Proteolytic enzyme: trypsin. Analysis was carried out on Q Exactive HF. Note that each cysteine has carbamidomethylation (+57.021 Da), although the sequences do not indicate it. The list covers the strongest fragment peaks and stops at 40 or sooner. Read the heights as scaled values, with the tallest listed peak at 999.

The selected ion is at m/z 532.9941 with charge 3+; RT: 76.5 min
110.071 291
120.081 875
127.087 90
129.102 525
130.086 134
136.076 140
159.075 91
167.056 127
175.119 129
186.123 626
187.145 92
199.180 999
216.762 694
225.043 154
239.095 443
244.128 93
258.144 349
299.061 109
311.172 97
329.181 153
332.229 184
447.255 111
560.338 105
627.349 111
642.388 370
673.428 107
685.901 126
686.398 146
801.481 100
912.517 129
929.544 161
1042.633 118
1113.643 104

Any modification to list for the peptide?
No, nothing to report.

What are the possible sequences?
#1 LITGVAIQQLIDKGK, confident

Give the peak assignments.
y1-H2O (129.102) | y1-NH3 (130.086) | y2-H2O (186.123) | a2 (199.180) | int. TGV (258.144) | int. TGVA (329.181) | y3 (332.229) | y4 (447.255) | y5 (560.338) | y6 (673.428) | y13^2+ (685.901) | y13^2+ 13C (686.398) | y7 (801.481) | y8-NH3 (912.517) | y8 (929.544) | y9 (1042.633)

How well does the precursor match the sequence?
Theoretical m/z = 532.9943, thus error = -0.4 ppm.

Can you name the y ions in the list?
y3, y4, y5, y6, y7, y8, y9 and y13.

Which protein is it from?
Serine hydrolase (IGS65_003695, A0AAX1K4A0), residues 94 to 108.